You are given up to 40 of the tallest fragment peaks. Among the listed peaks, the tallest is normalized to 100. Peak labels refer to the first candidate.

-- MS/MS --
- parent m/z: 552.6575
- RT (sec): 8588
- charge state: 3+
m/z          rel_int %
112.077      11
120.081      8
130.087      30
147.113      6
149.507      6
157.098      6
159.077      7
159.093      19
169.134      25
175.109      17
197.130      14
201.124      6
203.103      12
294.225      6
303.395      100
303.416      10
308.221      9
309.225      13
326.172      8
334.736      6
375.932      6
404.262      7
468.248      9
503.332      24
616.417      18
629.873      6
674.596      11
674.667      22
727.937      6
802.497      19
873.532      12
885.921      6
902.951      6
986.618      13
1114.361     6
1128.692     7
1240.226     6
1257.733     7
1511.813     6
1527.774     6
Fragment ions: {"404.262": "y3 +TKR", "503.332": "y4 +V", "616.417": "y5 +L", "802.497": "y6 +W", "873.532": "y7 +A", "986.618": "y8 +L", "1128.692": "y10 +AA", "1257.733": "y11 +E", "203.103": "b2 +TT", "175.109": "a2", "326.172": "int PVE", "468.248": "int PVEAA", "159.093": "immonium W"}
Best hit: TTPVEAALAWLVTKR
Conf.: confident, 99%
Molecular formula: C76H126N20O21 | Mass error: +6.0 ppm | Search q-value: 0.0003 | Source protein: Aminomethyltransferase (Gcst, Q5BII9) | Protein's organism: Drosophila melanogaster | Order not fixed by the main ion series: P3-V4, T13-R15

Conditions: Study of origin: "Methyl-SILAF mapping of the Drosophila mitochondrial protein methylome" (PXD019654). Source organism: Drosophila melanogaster. Digestion enzyme: trypsin. The spectra were recorded with HCD fragmentation.